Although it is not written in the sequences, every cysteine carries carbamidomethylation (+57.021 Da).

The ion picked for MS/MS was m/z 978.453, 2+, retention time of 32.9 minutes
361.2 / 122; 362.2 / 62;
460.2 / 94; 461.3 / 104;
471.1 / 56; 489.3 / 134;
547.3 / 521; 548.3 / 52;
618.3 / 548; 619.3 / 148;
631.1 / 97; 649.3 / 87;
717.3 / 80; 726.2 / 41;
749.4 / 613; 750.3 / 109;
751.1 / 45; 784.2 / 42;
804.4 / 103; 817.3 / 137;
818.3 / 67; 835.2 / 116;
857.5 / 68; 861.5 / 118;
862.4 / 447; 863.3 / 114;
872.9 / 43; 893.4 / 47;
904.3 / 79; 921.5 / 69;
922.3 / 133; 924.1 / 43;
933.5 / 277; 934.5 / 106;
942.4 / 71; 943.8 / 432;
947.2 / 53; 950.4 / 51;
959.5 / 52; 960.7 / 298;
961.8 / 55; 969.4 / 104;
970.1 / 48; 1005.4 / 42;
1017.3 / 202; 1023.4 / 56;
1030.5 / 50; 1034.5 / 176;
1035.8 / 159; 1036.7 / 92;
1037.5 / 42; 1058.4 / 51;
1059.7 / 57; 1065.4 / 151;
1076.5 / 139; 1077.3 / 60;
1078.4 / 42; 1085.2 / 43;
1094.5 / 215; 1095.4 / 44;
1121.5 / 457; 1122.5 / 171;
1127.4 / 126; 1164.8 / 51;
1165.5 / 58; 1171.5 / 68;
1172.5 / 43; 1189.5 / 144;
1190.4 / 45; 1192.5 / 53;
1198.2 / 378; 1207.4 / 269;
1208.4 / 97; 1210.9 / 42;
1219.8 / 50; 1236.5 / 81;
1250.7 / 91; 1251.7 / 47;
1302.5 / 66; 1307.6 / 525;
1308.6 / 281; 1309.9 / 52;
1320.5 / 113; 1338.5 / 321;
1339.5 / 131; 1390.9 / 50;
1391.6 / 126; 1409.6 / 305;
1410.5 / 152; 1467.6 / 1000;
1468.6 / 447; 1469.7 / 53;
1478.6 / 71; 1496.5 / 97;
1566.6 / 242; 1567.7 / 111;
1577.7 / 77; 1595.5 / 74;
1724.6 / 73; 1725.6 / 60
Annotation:
y3 361.2
y4 460.2
a6 461.3
b6-18 471.1
b6 489.3
y5 547.3
y5+i 548.3
y6 618.3
y6+i 619.3
b7 649.3
y7 749.4
y7+i 750.3
b9-18 817.3
b9 835.2
y16^2 857.5
y8 862.4
y8+i 863.3
b10-18 904.3
y18^2 921.5
b10 922.3
y9 933.5
y9+i 934.5
prec-18^2 969.4
b11-18 1005.4
b11 1023.4
y10 1034.5
b12-18 1076.5
b12-18+i 1077.3
b12 1094.5
b12+i 1095.4
y11 1121.5
y11+i 1122.5
b13-18 1189.5
b13-18+i 1190.4
b13 1207.4
b13+i 1208.4
y12 1250.7
y12+i 1251.7
y13 1307.6
y13+i 1308.6
b14-18 1320.5
b14 1338.5
b14+i 1339.5
b15-18 1391.6
b15 1409.6
b15+i 1410.5
y14 1467.6
y14+i 1468.6
b16-18 1478.6
b16 1496.5
y15 1566.6
y15+i 1567.7
b17-18 1577.7
b18 1724.6
b18+i 1725.6
Interpretation: GGGAFVCGESTALMASVEGR
Est. probability: 0.99
Other contenders: none in contention
Modifications: only the fixed ones
Formula: C80H130N24O29S2

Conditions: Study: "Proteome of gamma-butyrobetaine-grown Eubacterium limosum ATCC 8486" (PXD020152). Origin (species): Eubacterium limosum. Recorded for this sample: strain: ATCC 8486; genome: CP019962.1; material: cells; treatment: gamma-butyrobetaine as growth substrate; dose: 50 mM; medium: defined anaerobic low salt medium. The protease here was trypsin. The experiment used Orbitrap Fusion as its mass spectrometer. Fragment m/z values are accurate only to about 0.5.